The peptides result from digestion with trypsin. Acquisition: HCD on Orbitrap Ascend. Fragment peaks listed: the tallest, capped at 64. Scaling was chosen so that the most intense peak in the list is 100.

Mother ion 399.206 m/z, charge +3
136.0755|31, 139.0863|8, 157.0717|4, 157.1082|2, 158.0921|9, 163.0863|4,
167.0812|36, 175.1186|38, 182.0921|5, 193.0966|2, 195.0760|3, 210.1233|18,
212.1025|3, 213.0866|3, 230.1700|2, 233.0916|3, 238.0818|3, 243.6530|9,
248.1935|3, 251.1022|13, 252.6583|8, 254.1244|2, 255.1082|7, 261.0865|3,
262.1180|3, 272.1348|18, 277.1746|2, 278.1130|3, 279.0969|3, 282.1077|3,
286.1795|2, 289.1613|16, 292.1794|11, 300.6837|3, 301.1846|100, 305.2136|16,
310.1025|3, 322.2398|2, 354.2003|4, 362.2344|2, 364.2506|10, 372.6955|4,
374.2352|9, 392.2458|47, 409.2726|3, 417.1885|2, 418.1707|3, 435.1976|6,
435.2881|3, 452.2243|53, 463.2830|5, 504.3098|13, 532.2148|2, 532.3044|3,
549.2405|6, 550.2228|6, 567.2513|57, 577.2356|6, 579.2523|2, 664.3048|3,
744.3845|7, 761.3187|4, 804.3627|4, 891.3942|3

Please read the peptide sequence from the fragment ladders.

Since the precursor at m/z 399.206 has charge 3+, its neutral mass is 1194.596 Da.

y series, read from the C-terminus, starting from water plus a proton (19.018):
y1 175.1186: +156.1008 = R
y2 289.1613: +114.0427 = N
y3 452.2243: +163.0630 = Y
y4 567.2513: +115.0270 = D
y5 664.3048: +97.0535 = P
y? 804.3627: +140.0579 = a gap (residues unknown)
From the last y ion to the intact peptide (MH+): 391.24 = S with the terminal +304.21

b series, N-terminal end first, starting from the mass of a proton (1.007):
b1 392.2458: +391.2385 = S with the terminal +304.21
b2 463.2830: +71.0372 = A
b3 532.3044: +69.0214 = S(-18.01)
b5 744.3845: +212.0801 = a gap that fits D + P (order open)
Going from the last b ion to the whole peptide (MH+ minus water): 433.21 = a gap (residues unknown)

The assignment is [+304.2071]-SAS[-18.0106]PDYNR, and calculation gives its mass as 1194.595 Da.

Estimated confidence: 90%
Peak assignments:
| m/z | ion |
|---|---|
| 175.1186 | y1 |
| 289.1613 | y2 |
| 452.2243 | y3 |
| 567.2513 | y4 |
| 664.3048 | y5 |
| 804.3627 | y7 |
| 392.2458 | b1 |
| 463.2830 | b2 |
| 532.3044 | b3 |
| 744.3845 | b5 |
| 157.1082 | y1-H2O |
| 158.0921 | y1-NH3 |
| 272.1348 | y2-NH3 |
| 435.1976 | y3-NH3 |
| 549.2405 | y4-H2O |
| 550.2228 | y4-NH3 |
| 364.2506 | a1 |
| 435.2881 | a2 |
| 504.3098 | a3 |
| 139.0863 | int S[-18.0106]P-CO |
| 167.0812 | int S[-18.0106]P |
| 213.0866 | int PD |
| 251.1022 | int DY-CO |
| 278.1130 | int YN |
| 279.0969 | int DY |
| 282.1077 | int S[-18.0106]PD |
| 136.0755 | imm(Y) |
| 305.2136 | tag ion |